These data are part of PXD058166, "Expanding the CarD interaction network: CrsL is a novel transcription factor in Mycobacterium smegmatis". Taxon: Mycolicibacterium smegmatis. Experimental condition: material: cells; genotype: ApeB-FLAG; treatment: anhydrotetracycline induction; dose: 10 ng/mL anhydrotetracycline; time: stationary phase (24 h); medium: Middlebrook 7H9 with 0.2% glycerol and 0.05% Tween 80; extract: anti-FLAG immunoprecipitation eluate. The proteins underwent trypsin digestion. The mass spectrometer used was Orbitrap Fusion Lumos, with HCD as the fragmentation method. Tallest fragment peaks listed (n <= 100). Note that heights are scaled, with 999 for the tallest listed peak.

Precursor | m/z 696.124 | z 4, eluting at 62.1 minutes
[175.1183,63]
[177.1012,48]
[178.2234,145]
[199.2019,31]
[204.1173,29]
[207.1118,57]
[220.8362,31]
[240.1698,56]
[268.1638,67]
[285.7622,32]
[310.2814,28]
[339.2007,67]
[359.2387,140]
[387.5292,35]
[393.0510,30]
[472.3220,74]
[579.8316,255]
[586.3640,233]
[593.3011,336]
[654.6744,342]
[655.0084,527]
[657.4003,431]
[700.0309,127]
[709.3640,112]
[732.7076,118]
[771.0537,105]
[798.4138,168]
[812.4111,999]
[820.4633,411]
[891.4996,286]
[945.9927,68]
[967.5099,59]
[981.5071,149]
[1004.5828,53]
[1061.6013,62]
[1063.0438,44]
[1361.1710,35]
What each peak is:
mz,ion
175.12,y1 +R
359.24,y3 +AI
472.32,y4 +L
586.36,y5 +N
657.40,y6 +A
820.46,y7 +Y
891.50,y8 +A
1004.58,y9 +L
1061.60,y10 +G
579.83,y11²⁺ +P
812.41,b14²⁺
593.30,b16³⁺ +PG
945.99,b17²⁺ +L
981.51,b18²⁺ +A
654.67,b18³⁺
1063.04,b19²⁺ +Y
732.71,b20³⁺ +A
177.10,a2
268.16,internal PGL
339.20,internal PGLA
655.01,b18³⁺+i
Possible peptides:
#1 GFADRLAEELDRLHPGLAYANLAIR (confidence 90%)
Chemical formula: C124H197N37O36 | Intensity explained: 82% | Bonds covered: 10 of 24 | Organism: Mycolicibacterium smegmatis | Order not fixed by the main ion series: G1-H14, A23-I24